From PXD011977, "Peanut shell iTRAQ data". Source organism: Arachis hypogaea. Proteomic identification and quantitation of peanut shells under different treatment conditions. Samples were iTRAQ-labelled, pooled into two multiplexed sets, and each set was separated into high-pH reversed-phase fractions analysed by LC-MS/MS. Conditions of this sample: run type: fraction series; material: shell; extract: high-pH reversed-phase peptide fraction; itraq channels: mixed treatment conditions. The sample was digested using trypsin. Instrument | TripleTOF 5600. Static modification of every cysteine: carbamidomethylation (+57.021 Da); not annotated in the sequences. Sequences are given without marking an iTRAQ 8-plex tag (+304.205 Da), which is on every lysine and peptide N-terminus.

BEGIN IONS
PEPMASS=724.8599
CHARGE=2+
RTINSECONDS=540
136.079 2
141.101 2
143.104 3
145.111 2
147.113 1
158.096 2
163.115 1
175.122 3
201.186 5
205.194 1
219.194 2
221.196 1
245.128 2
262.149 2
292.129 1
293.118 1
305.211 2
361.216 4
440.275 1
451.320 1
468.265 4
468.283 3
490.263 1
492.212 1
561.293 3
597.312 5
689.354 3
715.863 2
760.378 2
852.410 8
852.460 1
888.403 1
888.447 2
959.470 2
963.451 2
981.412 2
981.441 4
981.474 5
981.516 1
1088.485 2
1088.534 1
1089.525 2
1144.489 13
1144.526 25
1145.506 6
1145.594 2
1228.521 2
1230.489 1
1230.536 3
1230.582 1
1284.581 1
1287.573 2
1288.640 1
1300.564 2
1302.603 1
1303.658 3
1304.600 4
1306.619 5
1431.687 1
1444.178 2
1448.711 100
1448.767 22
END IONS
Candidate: YEYQAEVSR, 99%
PTMs: only the fixed ones
Monoisotopic mass: 1447.7250 Da
Bonds covered: 8 of 8
Measured neutral mass: 1447.705 Da
Ion assignments:
175.122,y1
245.128,y2-NH3
262.149,y2
305.211,whole tag
361.216,y3
440.275,a1
468.283,b1
490.263,y4
561.293,y5
597.312,b2
689.354,y6
715.863,parent-H2O^2+
760.378,b3
852.410,y7
888.447,b4
959.470,b5
963.451,y8-H2O
981.474,y8
1088.534,b6